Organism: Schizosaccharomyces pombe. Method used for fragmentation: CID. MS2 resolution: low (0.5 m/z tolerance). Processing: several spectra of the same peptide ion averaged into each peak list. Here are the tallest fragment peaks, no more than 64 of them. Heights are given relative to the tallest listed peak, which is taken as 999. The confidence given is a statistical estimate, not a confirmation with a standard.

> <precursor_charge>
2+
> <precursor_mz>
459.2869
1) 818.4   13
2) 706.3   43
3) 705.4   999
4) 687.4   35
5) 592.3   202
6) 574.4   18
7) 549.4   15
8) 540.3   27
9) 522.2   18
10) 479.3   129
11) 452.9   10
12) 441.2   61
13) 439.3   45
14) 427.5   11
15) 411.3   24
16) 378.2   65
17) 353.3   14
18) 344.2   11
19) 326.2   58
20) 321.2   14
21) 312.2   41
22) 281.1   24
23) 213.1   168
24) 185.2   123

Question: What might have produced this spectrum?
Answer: VILLTGSSK
Match probability: 0.99

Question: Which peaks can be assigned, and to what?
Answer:
- a2, 185.2
- b2, 213.1
- y3, 321.2
- b3, 326.2
- y4, 378.2
- a4, 411.3
- b4, 439.3
- y5, 479.3
- b5, 540.3
- y6, 592.3
- y7-H2O, 687.4
- y7, 705.4
- y7 iso1, 706.3

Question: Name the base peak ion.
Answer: The identity of the m/z 705.4 peak is y7: the last 7 residues (LLTGSSK), charge 1+.

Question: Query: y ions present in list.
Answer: y3, y4, y5, y6 and y7.